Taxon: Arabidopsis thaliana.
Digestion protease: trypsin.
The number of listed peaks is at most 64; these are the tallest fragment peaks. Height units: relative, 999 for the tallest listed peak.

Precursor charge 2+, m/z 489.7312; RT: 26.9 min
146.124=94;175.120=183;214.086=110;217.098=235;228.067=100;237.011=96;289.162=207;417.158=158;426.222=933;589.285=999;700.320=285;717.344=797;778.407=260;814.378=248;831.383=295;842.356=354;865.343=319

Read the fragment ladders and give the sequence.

Precursor m/z 489.7312, charge 2+, neutral mass 977.448 Da.

Reading the y ions from the C-terminus, with water plus a proton (19.018) as the start:
y1 175.120: +156.102 = R
y2 289.162: +114.042 = N
y3 426.222: +137.060 = H
y4 589.285: +163.063 = Y
y5 717.344: +128.059 = Q
y6 831.383: +114.039 = N
Mass difference, last y ion to MH+: 147.07 = F

The matched peptide is FNQYHNR, calculated mass 977.447 Da.

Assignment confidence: very high, 99%
Annotation:
- y1, 175.120
- y2, 289.162
- y3, 426.222
- y4, 589.285
- y5-17, 700.320
- y5, 717.344
- y6, 831.383